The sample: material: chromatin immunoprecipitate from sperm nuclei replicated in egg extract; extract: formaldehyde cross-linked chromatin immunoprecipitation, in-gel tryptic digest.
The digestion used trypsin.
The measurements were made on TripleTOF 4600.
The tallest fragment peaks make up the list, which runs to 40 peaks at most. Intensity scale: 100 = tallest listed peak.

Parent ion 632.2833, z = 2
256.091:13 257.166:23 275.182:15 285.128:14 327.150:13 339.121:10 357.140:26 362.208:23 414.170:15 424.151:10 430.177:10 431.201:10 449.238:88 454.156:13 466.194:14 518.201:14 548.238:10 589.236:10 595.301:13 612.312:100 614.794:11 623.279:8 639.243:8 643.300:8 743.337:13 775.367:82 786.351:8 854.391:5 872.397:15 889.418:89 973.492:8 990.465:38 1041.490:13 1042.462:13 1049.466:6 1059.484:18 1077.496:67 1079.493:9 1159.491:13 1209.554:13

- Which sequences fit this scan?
  - DASTNYYSSQK (0.99)

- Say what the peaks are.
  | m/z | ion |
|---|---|
| 362.208 | y3 |
| 449.238 | y4 |
| 612.312 | y5 |
| 775.367 | y6 |
| 889.418 | y7 |
| 990.465 | y8 |
| 1077.496 | y9 |
| 257.166 | y2-H2O |
| 872.397 | y7-NH3 |
| 1059.484 | y9-H2O |
| 256.091 | b3-H2O |
| 357.140 | b4-H2O |
| 623.279 | precursor-H2O++ |
| 414.170 | internal YYS |

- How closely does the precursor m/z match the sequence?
  The m/z should be 632.2780 in theory, so the error is +8.3 ppm.